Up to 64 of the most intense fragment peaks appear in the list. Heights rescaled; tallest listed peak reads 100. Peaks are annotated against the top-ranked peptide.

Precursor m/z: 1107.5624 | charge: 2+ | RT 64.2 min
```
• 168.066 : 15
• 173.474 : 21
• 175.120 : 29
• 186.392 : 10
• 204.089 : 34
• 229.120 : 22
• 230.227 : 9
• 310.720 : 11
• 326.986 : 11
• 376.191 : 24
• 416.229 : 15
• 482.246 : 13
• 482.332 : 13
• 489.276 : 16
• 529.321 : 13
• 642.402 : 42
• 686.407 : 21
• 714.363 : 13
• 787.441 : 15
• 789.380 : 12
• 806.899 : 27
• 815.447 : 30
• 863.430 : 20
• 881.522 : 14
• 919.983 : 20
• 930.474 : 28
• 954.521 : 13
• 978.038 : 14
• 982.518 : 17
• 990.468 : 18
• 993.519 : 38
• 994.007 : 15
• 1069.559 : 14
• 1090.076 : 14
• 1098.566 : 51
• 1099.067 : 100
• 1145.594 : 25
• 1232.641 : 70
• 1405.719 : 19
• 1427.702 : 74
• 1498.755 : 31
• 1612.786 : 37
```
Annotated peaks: no assignments
Proposed sequence: none found
Precursor neutral mass: 2213.110 Da

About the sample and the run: Material from Sus scrofa was analysed. Experimental condition: material: small intestinal submucosa; treatment: decellularized (commercial). Proteolytic enzyme: trypsin. The instrument in this experiment was Orbitrap Fusion.